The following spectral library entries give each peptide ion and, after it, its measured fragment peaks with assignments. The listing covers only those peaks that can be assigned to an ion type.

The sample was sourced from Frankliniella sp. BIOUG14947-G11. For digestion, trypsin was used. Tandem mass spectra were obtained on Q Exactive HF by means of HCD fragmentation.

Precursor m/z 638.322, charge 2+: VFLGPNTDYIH
- 110.071 / 14 immonium H
- 120.081 / 47 immonium F
- 136.076 / 17 immonium Y
- 156.077 / 31 y1
- 171.112 / 5 int(LG)
- 219.149 / 100 a2
- 247.144 / 79 b2
- 269.160 / 5 y2
- 360.229 / 7 b3
- 421.684 / 6 y7-NH3(2+)
- 428.174 / 6 int(PNTD)
- 430.200 / 45 y7(2+)
- 432.222 / 11 y3
- 449.705 / 9 y8-H2O(2+)
- 458.711 / 19 y8(2+)
- 515.250 / 9 y9(2+)
- 648.299 / 12 y5
- 859.392 / 25 y7
- 898.402 / 6 y8-H2O
- 916.414 / 59 y8
- 1029.497 / 37 y9
Confidence in the match: 0.99

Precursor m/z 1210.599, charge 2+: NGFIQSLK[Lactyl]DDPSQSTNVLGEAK
- 120.081 / 32 immonium F
- 129.102 / 12 y1-H2O
- 172.072 / 8 b2
- 218.149 / 25 y2
- 319.140 / 89 b3
- 329.181 / 8 y3-H2O
- 404.213 / 46 y4
- 432.225 / 25 b4
- 517.299 / 39 y5
- 560.280 / 9 b5
- 616.365 / 8 y6
- 647.312 / 13 b6
- 730.409 / 12 y7
- 760.395 / 11 b7
- 831.454 / 17 y8
- 918.489 / 20 y9
- 943.483 / 9 b8-NH3
- 994.993 / 10 y18(2+)
- 1046.541 / 10 y10
- 1190.562 / 20 b10
- 1230.626 / 100 y12
- 1345.659 / 26 y13
- 1460.681 / 46 y14
- 1660.800 / 49 y15
- 1773.876 / 16 y16
- 1843.891 / 7 y17-NH3
- 1860.914 / 39 y17
- 1971.942 / 10 y18-NH3
- 1988.953 / 8 y18
Confidence in the match: 0.90